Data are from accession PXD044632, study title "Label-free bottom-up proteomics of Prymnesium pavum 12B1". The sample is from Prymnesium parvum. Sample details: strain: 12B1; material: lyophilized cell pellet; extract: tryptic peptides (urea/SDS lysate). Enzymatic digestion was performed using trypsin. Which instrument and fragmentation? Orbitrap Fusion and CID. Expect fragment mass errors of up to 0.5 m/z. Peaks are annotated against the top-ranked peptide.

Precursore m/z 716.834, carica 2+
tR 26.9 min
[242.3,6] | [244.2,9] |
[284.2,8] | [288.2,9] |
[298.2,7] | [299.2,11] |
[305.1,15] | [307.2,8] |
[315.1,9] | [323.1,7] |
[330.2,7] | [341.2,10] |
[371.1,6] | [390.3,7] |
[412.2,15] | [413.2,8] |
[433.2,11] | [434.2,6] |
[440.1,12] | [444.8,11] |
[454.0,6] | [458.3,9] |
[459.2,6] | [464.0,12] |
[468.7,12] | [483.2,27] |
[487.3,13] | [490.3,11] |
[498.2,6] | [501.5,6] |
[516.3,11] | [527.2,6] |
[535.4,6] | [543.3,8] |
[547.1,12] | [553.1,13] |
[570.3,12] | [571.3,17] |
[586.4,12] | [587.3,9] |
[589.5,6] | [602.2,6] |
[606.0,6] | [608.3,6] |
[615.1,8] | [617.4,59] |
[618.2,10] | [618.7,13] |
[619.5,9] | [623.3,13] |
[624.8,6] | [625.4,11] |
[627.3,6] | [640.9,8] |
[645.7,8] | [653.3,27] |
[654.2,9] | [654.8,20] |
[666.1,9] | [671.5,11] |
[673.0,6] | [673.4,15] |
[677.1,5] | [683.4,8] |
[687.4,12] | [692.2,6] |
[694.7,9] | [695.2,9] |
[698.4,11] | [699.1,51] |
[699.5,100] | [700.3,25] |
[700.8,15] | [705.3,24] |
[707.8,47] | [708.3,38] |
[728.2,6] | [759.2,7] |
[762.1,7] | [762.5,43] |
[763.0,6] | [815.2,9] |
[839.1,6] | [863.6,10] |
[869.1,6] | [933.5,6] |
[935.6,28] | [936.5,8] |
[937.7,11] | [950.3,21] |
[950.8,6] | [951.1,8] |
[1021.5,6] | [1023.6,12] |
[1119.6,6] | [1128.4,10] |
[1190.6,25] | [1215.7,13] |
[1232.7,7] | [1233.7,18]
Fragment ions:
305.1	y3 +SAK
433.2	y4 +Q
705.3	y7 +SAN
762.5	y8 +G
863.6	y9 +T
950.3	y10 +S
1021.5	y11 +A
341.2	b4
412.2	b5 +A
483.2	b6 +A
570.3	b7 +S
671.5	b8 +T
728.2	b9 +G
815.2	b10 +S
1128.4	b13 +ANQ
1215.7	b14 +S
288.2	y3-17
687.4	y7-18
933.5	y10-17
1232.7	y14-18
323.1	b4-18
653.3	b8-18
547.1	y5 or y12^2+
707.8	parent-18^2+
654.2	b8-18 M+1
Potential peptides:
1) (fo)-GPSAAASTGSANQSAK (90%)
Modifications: formylation on the N-terminus; Molecular formula: C56H93N19O25; Explained intensity: 29%; Cleavages seen: 10 of 15; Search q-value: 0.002; Measured neutral mass: 1431.653 Da